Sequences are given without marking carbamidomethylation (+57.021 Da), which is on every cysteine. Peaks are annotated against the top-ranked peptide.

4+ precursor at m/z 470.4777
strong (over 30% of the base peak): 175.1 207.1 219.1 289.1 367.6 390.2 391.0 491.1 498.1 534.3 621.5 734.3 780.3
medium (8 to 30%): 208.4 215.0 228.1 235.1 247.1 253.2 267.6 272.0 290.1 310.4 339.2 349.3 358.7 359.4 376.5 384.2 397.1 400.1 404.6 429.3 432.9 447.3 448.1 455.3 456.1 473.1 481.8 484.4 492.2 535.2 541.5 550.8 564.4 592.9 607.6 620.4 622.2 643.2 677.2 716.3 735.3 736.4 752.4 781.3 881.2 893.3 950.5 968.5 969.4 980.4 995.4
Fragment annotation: y1 (175.1), y2 (289.1), y3 (390.2), y7 (752.4), b2 (247.1), b3 (384.2), b6 (643.2), b7 (780.3), b8 (893.3), b8²⁺ (447.3), b9 (980.4), b10²⁺ (564.4), b11²⁺ (592.9), b12²⁺ (621.5), y6-H2O (677.2), y7-H2O (734.3), y9-NH3 (969.4), b9-H2O²⁺ (481.8), a2 (219.1), y4 or b9²⁺ (491.1), b7 M+1 (781.3)
Putative IDs:
#1 FVHSGDHISFGGFTTNR: 99%
Modified residues: none; Intensity explained: 46%; Species: Filifactor alocis; Residues whose order the peaks leave open: F1-V2, S4-D6, F13-T14

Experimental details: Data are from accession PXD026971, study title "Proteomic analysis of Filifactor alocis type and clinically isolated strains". Sample species: Filifactor alocis. For digestion, trypsin was used. Instrument: Orbitrap Fusion, HCD. The fragment scans are low resolution (about ±0.5 m/z).